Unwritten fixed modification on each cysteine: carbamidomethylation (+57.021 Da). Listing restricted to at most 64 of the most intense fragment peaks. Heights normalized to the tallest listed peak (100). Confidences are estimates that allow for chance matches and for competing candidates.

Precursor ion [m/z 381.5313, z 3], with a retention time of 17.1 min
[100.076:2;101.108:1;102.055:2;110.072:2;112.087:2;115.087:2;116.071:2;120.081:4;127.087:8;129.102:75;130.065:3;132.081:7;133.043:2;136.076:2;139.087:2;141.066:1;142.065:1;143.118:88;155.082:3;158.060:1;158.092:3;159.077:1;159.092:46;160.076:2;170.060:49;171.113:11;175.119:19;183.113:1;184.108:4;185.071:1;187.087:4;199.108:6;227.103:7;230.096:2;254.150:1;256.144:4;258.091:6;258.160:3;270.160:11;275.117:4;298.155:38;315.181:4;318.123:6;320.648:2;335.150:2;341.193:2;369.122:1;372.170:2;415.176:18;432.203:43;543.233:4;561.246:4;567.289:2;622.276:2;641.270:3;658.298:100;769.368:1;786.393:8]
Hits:
  AVWKPEPCR (prob. 99%)
Molecular formula: C51H79N15O13S; Error: +1.6 ppm; Matched intensity: 61%; Bonds covered: 7 of 8; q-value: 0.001; Protein: Collagen type I alpha 1 chain (COL1A1, A0A9L0RB71); Location: 43-51; Observed mass: 1141.572 Da; Order not shown by the fragments: A1-V2
Marked peaks:
658.298  y5
143.118  a2
159.092  imm W
432.203  y3
175.119  y1
415.176  y3-NH3
171.113  b2
786.393  y6
227.103  internal PE
199.108  internal PE-CO
258.091  internal PC
318.123  y2-NH3
315.181  internal WK
543.233  y4-H2O
561.246  y4
641.270  y5-NH3
158.092  y1-NH3
112.087  imm R-NH3
335.150  y2
230.096  internal PC-CO
102.055  imm E
133.043  imm C(cam)
320.648  y5-H2O++
769.368  y6-NH3
101.108  imm K

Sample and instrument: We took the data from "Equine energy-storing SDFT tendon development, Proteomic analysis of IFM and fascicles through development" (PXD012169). Organism of origin: Equus caballus. Sample details: material: superficial digital flexor tendon interfascicular matrix; time: 1-2 years. Protein cleavage by trypsin. Instrument used: Q Exactive.